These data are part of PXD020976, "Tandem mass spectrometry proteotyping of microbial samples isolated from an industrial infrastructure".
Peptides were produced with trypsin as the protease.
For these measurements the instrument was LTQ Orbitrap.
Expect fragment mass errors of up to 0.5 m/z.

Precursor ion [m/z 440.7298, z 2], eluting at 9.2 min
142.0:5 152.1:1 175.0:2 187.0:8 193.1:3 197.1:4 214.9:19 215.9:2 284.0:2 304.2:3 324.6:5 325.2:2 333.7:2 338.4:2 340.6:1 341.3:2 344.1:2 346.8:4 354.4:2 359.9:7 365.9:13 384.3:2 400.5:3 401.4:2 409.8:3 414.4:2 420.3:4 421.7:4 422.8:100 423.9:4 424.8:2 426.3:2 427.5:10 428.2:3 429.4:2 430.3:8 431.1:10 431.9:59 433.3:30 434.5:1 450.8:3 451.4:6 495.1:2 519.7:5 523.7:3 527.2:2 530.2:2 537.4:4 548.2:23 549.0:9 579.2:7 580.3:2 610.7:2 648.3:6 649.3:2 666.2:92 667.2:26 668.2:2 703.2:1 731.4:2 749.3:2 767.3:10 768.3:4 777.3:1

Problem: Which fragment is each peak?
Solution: [(175.0, "y1 +R"), (304.2, "y2 +E"), (579.2, "y4 +FQ"), (666.2, "y5 +S"), (767.3, "y6 +T"), (214.9, "b2 +IT"), (648.3, "y5-H2O"), (749.3, "y6-H2O"), (197.1, "b2-H2O"), (284.0, "b3-H2O"), (431.1, "b4-H2O"), (187.0, "a2"), (431.9, "prec-H2O²⁺"), (580.3, "y4 13C"), (667.2, "y5 13C"), (768.3, "y6 13C")]

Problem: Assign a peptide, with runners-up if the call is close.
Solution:
* ITSFQER, probability 0.99